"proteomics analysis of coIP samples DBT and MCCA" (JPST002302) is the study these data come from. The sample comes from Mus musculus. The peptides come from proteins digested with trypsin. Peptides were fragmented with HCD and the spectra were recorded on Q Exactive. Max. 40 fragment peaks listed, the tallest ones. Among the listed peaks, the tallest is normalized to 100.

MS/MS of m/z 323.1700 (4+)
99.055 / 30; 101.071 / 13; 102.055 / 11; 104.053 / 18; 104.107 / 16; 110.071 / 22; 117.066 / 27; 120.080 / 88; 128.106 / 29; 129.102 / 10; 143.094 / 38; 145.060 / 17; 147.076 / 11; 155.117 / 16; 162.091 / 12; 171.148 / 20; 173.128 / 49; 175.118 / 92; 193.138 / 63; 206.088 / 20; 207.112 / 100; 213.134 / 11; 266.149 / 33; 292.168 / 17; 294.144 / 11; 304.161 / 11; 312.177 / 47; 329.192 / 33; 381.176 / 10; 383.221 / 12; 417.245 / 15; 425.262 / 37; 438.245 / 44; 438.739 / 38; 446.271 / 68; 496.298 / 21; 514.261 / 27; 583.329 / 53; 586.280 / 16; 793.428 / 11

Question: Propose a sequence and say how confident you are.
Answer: GSSFQTVSALHR
ID confidence: 99%
Not ruled out: n/a

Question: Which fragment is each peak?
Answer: 101.071 is imm(Q); 110.071 is imm(H); 117.066 is a2; 120.080 is imm(F); 145.060 is b2; 175.118 is y1; 213.134 is y3(2+); 292.168 is y5(2+); 312.177 is y2; 383.221 is y7-H2O(2+); 425.262 is y3; 496.298 is y4; 583.329 is y5

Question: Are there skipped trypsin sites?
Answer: No missed cleavages.